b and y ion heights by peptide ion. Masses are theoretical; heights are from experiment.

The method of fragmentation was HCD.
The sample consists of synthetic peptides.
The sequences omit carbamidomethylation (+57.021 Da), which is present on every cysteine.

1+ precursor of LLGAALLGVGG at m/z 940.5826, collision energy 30
227.18 10 b2
232.13 4 y3
284.20 15 b3
289.15 3 y4
355.23 17 b4
402.23 8 y5
426.27 100 b5
515.32 5 y6
539.36 79 b6
586.36 1 y7
652.44 13 b7
709.46 17 b8
808.53 8 b9
865.55 2 b10

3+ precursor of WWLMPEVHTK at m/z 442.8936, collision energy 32
147.11 10 y1
193.11 4 y3++
242.65 4 y4++
248.16 14 y2
355.70 57 y6++
373.17 29 b2
385.22 31 y3
421.22 5 y7++
484.29 25 y4
486.25 15 b3
613.33 21 y5
710.38 100 y6
841.42 20 y7
954.51 4 y8

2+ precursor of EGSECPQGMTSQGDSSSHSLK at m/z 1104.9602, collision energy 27
147.11 5 y1
260.20 6 y2
347.23 22 y3
403.15 13 b4
484.29 12 y4
563.18 18 b5
571.32 10 y5
658.35 8 y6
660.23 4 b6
711.32 4 y14++
745.38 33 y7
775.35 4 y15++
788.29 13 b7
823.88 100 y16++
845.31 7 b8
860.41 7 y8
903.89 44 y17++
917.43 40 y9
968.41 8 y18++
976.35 19 b9
1011.93 10 y19++
1031.91 6 b20++
1040.44 10 y20++
1045.49 16 y10
1077.40 10 b10
1132.52 44 y11
1233.57 68 y12
1364.61 18 y13
1421.63 73 y14
1464.54 4 b14
1646.74 89 y16

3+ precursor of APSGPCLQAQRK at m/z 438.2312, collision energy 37
147.11 6 y1
169.10 22 b2
251.66 4 y4++
256.13 2 b3
303.21 15 y2
313.15 6 b4
315.69 2 y5++
372.23 11 y6++
410.20 2 b5
431.27 29 y3
452.25 15 y7++
500.77 70 y8++
502.31 100 y4
529.28 34 y9++
570.23 6 b6
572.80 40 y10++
621.32 3 y11++
630.37 98 y5
683.32 1 b7
743.45 58 y6
903.48 41 y7
1000.54 7 y8
1057.56 6 y9
1144.59 6 y10

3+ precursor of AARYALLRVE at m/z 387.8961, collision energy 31
143.08 2 b2
148.06 4 y1
247.13 5 y2
258.66 2 y4++
267.15 4 b5++
299.18 14 b3
403.23 26 y3
458.28 8 b8++
462.25 17 b4
510.30 14 y8++
516.31 100 y4
533.28 54 b5
545.82 43 y9++
629.40 31 y5
646.37 11 b6
700.44 4 y6
863.50 3 y7

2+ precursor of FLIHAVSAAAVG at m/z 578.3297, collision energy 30
175.11 42 y2
246.14 3 y3
261.16 2 b2
317.18 1 y4
420.24 9 b8++
455.76 21 b9++
491.28 5 b10++
511.30 6 b4
582.34 15 b5
681.41 24 b6
768.44 10 b7
839.48 24 b8
910.51 76 b9
981.55 100 b10

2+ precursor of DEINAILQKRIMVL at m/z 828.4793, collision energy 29
245.08 83 b2
358.16 33 b3
472.20 33 b4
543.24 100 b5
591.34 17 b10++
631.40 33 y5
649.90 50 y11++
656.33 17 b6
706.44 50 y12++
713.40 33 b12++
759.49 33 y6
762.93 33 b13++
770.97 33 y13++
887.55 50 y7
1000.63 100 y8
1113.72 50 y9
1184.75 33 y10
1298.80 33 y11

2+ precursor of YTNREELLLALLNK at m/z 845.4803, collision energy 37
147.11 29 y1
261.16 72 y2
265.12 2 b2
374.24 25 y3
453.72 13 b7++
487.32 11 y4
510.26 23 b8++
535.26 8 b4
558.36 7 y5
566.80 12 b9++
602.32 5 b10++
664.30 5 b5
671.45 3 y6
784.53 1 y7
793.35 25 b6
906.43 50 b7
1019.52 94 b8
1132.60 39 b9
1203.64 100 b10
1316.72 47 b11
1429.80 12 b12
1543.85 8 b13

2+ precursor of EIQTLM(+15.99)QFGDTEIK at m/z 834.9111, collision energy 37
147.11 71 y1
243.13 34 b2
260.20 88 y2
389.24 19 y3
490.29 88 y4
542.75 4 y9++
585.32 3 b5
605.31 24 y5
662.34 100 y6
809.40 94 y7
937.46 27 y8
1084.50 33 y9
1197.58 12 y10
1298.63 9 y11
1409.63 2 b12

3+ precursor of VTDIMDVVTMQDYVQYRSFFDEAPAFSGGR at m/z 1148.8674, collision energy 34
175.12 29 y1
201.12 70 b2
232.14 19 y2
316.15 100 b3
675.30 23 b6
691.35 43 y7
762.39 43 y8
774.37 17 b7
891.43 96 y9
917.93 16 y16++
1006.46 17 y10
1048.99 65 y18++
1106.51 14 y19++
1170.54 26 y20++
1286.58 36 y22++
1336.12 35 y23++
1385.65 35 y24++
1387.63 19 y13
1443.16 32 y25++

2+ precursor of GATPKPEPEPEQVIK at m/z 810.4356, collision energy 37
129.07 16 b2
147.11 62 y1
230.11 19 b3
260.20 49 y2
327.17 11 b4
359.27 11 y3
454.23 59 b9++
487.32 18 y4
681.36 25 b7
713.42 87 y6
907.45 68 b9
939.51 100 y8
1133.55 27 b11
1165.61 91 y10
1261.61 12 b12

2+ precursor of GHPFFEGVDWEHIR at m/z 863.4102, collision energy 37
175.12 15 y1
195.09 100 b2
288.20 5 y2
292.14 7 b3
425.26 23 y3
439.21 4 b4
554.30 7 y4
740.38 59 y5
766.37 1 y12++
855.41 16 y6
954.48 4 y7
1011.50 29 y8
1140.54 20 y9
1287.61 27 y10
1434.68 9 y11
1531.73 26 y12

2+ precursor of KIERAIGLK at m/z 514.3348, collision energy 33
147.11 100 y1
242.19 7 b2
260.20 12 y2
317.22 21 y3
384.74 7 b7++
430.30 7 y4
441.28 12 b8++
450.29 22 y8++
527.33 7 b4
598.37 10 b5
657.44 16 y6
711.45 21 b6
768.47 57 b7
786.48 62 y7
881.56 81 b8
899.57 71 y8

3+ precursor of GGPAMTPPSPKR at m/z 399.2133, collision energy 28
115.05 4 b2
175.12 6 y1
200.64 4 y3++
212.10 12 b3
283.14 6 b4
292.68 6 y5++
341.21 100 y6++
391.73 21 y7++
400.27 14 y3
414.18 1 b5
457.25 8 y8++
487.30 10 y4
492.77 17 y9++
541.29 4 y10++
584.35 39 y5
681.40 35 y6
782.45 6 y7
913.49 1 y8